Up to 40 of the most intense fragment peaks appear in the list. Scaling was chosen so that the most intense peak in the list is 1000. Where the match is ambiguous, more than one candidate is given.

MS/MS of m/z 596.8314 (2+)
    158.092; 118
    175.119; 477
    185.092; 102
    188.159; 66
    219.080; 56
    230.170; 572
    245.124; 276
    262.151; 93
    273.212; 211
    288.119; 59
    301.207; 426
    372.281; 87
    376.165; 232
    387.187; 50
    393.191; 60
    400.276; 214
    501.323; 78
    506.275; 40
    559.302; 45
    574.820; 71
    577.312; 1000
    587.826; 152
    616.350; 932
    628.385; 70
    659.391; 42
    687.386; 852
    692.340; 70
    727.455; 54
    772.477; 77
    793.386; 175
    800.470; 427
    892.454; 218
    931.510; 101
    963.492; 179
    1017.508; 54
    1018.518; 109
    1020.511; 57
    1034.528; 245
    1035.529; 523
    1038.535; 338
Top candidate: (+229.16)-AVTDAIMSR
Estimated confidence: firm
Mods: a TMT 6/10/11-plex tag on the N-terminus | Chemical formula: C47[13C]4H90N13[15N]O16S | Theoretical neutral mass: 1191.6484 Da | Explained intensity: 79% | Precursor neutral mass: 1191.648 Da | Residues whose order the peaks leave open: none
Interpreted peaks: y1 175.119, y2 262.151, y3 393.191, y4 506.275, y5 577.312, y6 692.340, y7 793.386, y8 892.454, b1 301.207, b2 400.276, b3 501.323, b4 616.350, b5 687.386, b6 800.470, b7 931.510, y1-NH3 158.092, y2-NH3 245.124, y3-NH3 376.165, y5-H2O 559.302, a1 273.212, a2 372.281, a5 659.391, a6 772.477, parent-H2O^2+ 587.826, int. MS 219.080, int. TDA 288.119, int. VTDA 387.187, tag ion 230.170

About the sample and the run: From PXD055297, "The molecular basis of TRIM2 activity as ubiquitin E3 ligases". Organisms in this study: Homo sapiens and Mus musculus. Experimental condition: method: TMT isobaric labelling, high pH reversed-phase fractionation, nanoLC-MS/MS DDA; fraction: fraction 11. The digesting enzyme was trypsin. The technique used to fragment the peptides was HCD.